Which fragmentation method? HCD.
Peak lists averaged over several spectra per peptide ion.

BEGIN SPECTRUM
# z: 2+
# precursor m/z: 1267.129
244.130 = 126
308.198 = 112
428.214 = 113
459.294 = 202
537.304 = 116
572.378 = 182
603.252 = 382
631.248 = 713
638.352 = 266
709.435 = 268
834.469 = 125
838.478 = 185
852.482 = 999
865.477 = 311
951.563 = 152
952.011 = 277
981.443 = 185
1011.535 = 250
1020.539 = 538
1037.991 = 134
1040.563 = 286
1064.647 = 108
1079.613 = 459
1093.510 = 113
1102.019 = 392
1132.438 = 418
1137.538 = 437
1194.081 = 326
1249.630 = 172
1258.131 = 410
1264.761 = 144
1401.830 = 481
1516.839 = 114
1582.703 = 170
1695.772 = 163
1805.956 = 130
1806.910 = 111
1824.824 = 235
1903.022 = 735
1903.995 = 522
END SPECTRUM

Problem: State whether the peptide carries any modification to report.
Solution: No modification to report.

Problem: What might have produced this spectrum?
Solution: TNYDHPSAMDHSLLLEHLQALK (very strong, 99%)

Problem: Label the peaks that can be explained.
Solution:
  459.294 y4
  572.378 y5
  603.252 a5
  631.248 b5
  709.435 y6
  838.478 y7
  951.563 y8
  952.011 y17^2
  981.443 b17^2
  1011.535 y18-H2O^2
  1020.539 y18^2
  1037.991 b18^2
  1064.647 y9
  1093.510 b19-NH3^2
  1102.019 b19^2
  1132.438 b10
  1137.538 b20^2
  1194.081 b21^2
  1258.131 parent-H2O^2
  1264.761 y11
  1401.830 y12
  1516.839 y13
  1582.703 b14
  1695.772 b15
  1805.956 y16
  1824.824 b16
  1903.022 y17
  1903.995 y17 iso1

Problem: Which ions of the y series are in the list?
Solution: y4, y5, y6, y7, y8, y9, y11, y12, y13, y16, y17 and y18.

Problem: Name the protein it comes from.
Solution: Uridine kinase (udk, P0A8F4), residues 64 to 85.

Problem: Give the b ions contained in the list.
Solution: b5, b10, b14, b15, b16, b17, b18, b19, b20 and b21.